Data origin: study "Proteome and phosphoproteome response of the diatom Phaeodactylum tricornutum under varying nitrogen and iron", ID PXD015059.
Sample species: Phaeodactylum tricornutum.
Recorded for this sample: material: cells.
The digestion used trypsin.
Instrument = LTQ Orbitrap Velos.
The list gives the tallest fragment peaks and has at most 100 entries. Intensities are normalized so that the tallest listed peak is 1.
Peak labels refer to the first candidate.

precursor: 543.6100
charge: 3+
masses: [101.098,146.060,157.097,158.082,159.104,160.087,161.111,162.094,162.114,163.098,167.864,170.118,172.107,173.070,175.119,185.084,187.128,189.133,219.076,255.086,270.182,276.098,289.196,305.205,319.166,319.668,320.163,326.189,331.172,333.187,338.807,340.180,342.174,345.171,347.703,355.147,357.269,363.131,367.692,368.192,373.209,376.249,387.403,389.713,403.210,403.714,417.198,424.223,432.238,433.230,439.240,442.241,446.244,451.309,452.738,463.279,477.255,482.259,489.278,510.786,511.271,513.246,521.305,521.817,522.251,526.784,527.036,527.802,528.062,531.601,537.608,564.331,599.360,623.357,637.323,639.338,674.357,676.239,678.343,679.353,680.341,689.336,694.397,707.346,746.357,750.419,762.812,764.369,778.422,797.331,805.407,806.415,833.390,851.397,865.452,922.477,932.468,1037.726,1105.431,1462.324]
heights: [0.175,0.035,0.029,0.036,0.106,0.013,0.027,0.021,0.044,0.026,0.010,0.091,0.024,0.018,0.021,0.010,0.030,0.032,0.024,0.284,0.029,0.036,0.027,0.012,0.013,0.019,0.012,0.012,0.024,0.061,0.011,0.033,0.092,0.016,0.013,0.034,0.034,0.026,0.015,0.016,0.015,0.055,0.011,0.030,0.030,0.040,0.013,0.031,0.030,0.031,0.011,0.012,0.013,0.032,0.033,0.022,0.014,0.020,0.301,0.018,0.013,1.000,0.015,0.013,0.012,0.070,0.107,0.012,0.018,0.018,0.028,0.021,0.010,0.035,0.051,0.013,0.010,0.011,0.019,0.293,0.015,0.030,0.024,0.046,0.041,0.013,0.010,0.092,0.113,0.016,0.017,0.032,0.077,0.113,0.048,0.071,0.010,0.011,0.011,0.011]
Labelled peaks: 175.119 = y1 | 333.187 = y3 | 345.171 = y6-H2O++ | 363.131 = SGW[+31.9898] internal | 376.249 = b1 | 417.198 = y8-H2O++ | 463.279 = b2 | 489.278 = y5 | 537.608 = prec-H2O+++ | 564.331 = b3 | 679.353 = b4 | 689.336 = y6-H2O | 707.346 = y6 | 746.357 = y7-H2O | 764.369 = y7 | 778.422 = b5 | 833.390 = y8-H2O | 851.397 = y8 | 865.452 = b6 | 922.477 = b7 | 932.468 = y9-H2O
Leading candidate: [+304.2054]-ASTDVSGW[+31.9898]GVSAR
Probability correct: 90%
Modifications: an iTRAQ 8-plex tag on the N-terminus and dioxidation on W8
Elemental formula: C61[13C]7H109N20[15N]O25
Calculated mass: 1627.8109 Da
Error: -1.7 ppm
Explained intensity: 30%
Bond coverage: 10 of 12
Source protein: Uncharacterized protein (PHATRDRAFT_49286, B7GA37)
Taxon: Phaeodactylum tricornutum